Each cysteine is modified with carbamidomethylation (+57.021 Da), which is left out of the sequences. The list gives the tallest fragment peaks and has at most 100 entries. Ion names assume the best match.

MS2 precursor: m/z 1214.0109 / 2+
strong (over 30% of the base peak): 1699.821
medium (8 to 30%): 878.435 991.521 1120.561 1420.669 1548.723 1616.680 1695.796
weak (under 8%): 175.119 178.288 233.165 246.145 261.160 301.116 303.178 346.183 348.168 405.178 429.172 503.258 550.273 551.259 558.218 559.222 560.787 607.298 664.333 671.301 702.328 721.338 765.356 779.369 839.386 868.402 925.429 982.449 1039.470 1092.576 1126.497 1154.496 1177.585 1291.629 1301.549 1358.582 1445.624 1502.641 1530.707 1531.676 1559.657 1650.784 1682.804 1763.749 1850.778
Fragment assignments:
  175.119 y1
  346.183 y4
  550.273 y6
  607.298 y7
  721.338 y9
  868.402 y10
  925.429 y11
  982.449 y12
  1039.470 y13
  1154.496 y14
  1358.582 y16
  1445.624 y17
  1502.641 y18
  1559.657 y19
  1616.680 y20
  1763.749 y21
  1850.778 y22
  559.222 b8-H2O
Suggested sequence: GGGFGGGSSFGGGSGFS[Formyl]GGGFGGGGFGGGR (90%)
Elemental formula: C104H139N33O36; Calculated mass: 2426.0060 Da; Bond coverage: 17 of 29; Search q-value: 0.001; Protein: Keratin, type II cytoskeletal 2 epidermal (KRT2, P35908); Taxon: Homo sapiens; Measured neutral mass: 2426.007 Da; Residues whose order the peaks leave open: G1-S8, G15-F16, G25-F26

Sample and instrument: Source organism: Mus musculus. The sample: strain: EGFP-SSC cell line; material: spermatogonial stem cell lysate; treatment: H3K9me2 peptide bait; time: 48 h differentiation co-culture; extract: biotin-streptavidin peptide pull-down, on-bead digest. Cleaved with trypsin. Measured on Orbitrap Fusion Lumos. Where isotope peaks gave a fragment's charge, it was converted to its singly charged m/z.